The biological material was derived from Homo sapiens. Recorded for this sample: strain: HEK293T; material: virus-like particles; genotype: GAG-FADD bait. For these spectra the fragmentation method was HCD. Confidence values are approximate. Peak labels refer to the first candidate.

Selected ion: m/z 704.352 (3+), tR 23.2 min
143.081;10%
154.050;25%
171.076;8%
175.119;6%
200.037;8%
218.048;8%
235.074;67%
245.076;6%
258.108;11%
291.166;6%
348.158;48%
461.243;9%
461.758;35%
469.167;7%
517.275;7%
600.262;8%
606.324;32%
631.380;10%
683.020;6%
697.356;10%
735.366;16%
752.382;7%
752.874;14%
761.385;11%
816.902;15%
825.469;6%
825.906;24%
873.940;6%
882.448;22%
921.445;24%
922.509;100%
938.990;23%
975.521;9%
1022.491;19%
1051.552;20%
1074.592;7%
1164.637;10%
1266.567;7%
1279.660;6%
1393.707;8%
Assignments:
171.08 → b2-CH4SO+
175.12 → y1+
235.07 → b2+
258.11 → internal EQ
348.16 → b3+
461.24 → b4+
461.76 → y8++
517.28 → y9-H2O++
631.38 → y5+
683.02 → precursor-CH4SO+++
697.36 → y12++
752.38 → y13-H2O++
752.87 → y13-NH3++
761.39 → y13++
816.90 → y14-H2O++
825.91 → y14++
873.94 → y15-NH3++
882.45 → y15++
922.51 → y8+
938.99 → y16++
1051.55 → y9+
1164.64 → y10+
1279.66 → y11+
1393.71 → y12+
Leading candidate: SM[+15.9949]LLEQNDLEPGHTELLR
How sure: almost certain, 99%
Close rivals: none
Explained intensity: 71%
Bond coverage: 11 of 17
Measured neutral mass: 2110.034 Da